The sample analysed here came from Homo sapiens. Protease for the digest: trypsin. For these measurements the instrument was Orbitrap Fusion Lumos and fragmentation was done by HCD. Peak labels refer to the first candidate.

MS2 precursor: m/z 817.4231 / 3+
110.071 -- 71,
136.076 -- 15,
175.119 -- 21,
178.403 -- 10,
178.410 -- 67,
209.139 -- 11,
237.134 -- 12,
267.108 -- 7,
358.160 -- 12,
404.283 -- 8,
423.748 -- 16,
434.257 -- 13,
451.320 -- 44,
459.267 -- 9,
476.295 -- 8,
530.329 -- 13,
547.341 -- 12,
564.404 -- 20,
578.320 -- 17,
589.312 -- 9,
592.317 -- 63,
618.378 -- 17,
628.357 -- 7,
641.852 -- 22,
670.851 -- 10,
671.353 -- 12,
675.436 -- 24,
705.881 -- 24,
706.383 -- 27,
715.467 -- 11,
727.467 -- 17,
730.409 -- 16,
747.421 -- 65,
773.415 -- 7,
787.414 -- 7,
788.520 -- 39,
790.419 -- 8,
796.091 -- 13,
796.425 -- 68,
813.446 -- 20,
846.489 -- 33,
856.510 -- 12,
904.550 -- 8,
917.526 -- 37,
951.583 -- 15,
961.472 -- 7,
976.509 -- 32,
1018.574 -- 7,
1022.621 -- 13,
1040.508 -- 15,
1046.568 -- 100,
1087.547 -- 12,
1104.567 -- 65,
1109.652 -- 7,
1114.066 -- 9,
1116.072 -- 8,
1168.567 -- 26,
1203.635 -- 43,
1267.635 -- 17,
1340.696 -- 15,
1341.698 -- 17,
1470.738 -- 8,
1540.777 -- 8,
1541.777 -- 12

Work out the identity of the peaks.
110.071 → Imm-H
136.076 → Imm-Y
175.119 → y1
209.139 → int(HV-CO)
237.134 → int(HV)
267.108 → int(EH)
434.257 → b1
530.329 → y4
547.341 → b2
592.317 → b8++
618.378 → b3
641.852 → b9++
705.881 → b10++
706.383 → b10++ isotope
730.409 → y6
747.421 → b4
787.414 → b11++
796.091 → prec-CH4SO+++
813.446 → y7-CH4SO
846.489 → b5
917.526 → b6
976.509 → y8-CH4SO
1018.574 → a7
1040.508 → y8
1046.568 → b7
1104.567 → y9-CH4SO
1168.567 → y9
1203.635 → y10-CH4SO
1267.635 → y10
1340.696 → y11-CH4SO
1341.698 → y11-CH4SO isotope
1540.777 → y13-CH4SO
1541.777 → y13-CH4SO isotope

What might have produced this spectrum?
[TMTpro]-ELAEVAEHVQYM[Oxidation]AELIER
Estimated confidence: 0.99
Other possibilities: none